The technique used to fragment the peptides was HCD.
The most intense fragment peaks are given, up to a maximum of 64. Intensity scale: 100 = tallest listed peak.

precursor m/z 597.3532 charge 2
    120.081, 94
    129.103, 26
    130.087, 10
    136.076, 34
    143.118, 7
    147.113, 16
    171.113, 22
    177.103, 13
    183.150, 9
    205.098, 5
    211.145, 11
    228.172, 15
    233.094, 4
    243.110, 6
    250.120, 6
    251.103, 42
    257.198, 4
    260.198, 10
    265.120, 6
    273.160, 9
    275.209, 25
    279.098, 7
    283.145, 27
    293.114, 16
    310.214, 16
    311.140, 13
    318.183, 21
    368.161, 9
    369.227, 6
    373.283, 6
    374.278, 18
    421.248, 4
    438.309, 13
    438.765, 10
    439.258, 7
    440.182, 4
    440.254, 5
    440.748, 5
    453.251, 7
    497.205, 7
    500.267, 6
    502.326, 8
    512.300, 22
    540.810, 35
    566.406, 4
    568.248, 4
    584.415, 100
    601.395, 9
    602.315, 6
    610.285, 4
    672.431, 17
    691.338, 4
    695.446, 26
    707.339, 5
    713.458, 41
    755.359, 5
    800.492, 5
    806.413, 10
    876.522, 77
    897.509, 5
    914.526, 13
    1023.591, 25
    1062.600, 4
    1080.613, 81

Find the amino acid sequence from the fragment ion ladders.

At charge 2+, a precursor m/z of 597.3532 gives a neutral mass of 1192.692 Da.

y fragments, read from the C-terminus, starting with one water and one proton (19.018):
y1 147.113: +128.095 = K
y2 275.209: +128.096 = K
y3 374.278: +99.069 = V
y5 584.415: +210.137 = a gap that may be L/I + P (this step gives no order)
y6 713.458: +129.043 = E
y7 876.522: +163.064 = Y
y8 1023.591: +147.069 = F
y9 1080.613: +57.022 = G
From the final y ion to the whole peptide (MH+): 113.09 = L/I

b series, N-terminal end first, starting from the mass of a proton (1.007):
b2 171.113: +170.106 = a gap that may be A + V, or G + L/I (this step gives no order)
b3 318.183: +147.070 = F
b5 610.285: +292.102 = a gap that may be E + Y (this step gives no order)
b6 707.339: +97.054 = P

Between the cleavages of b 707.339 and y 374.278, by the precursor mass: 113.09 = L/I

The peptide in the match is IGFYEPIVKK, at 1192.686 Da by calculation. Note that the steps do not separate L from I.

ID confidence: very strong, 99%
Fragment matches:
- 120.081: F immonium
- 129.103: y1-H2O
- 130.087: y1-NH3
- 136.076: Y immonium
- 143.118: a2
- 147.113: y1
- 171.113: b2
- 177.103: internal GF-CO
- 183.150: internal PI-CO
- 205.098: internal GF
- 211.145: internal PI
- 228.172: internal VK
- 257.198: y2-H2O
- 265.120: internal YE-CO
- 275.209: y2
- 283.145: internal FY-CO
- 293.114: internal YE
- 310.214: internal PIV
- 311.140: internal FY
- 318.183: b3
- 368.161: internal GFY
- 374.278: y3
- 438.309: internal PIVK
- 438.765: y7^2
- 439.258: internal EPIV
- 440.182: internal FYE
- 497.205: internal GFYE
- 512.300: y8^2
- 540.810: y9^2
- 584.415: y5
- 610.285: b5
- 695.446: y6-H2O
- 707.339: b6
- 713.458: y6
- 876.522: y7
- 1023.591: y8
- 1062.600: y9-H2O
- 1080.613: y9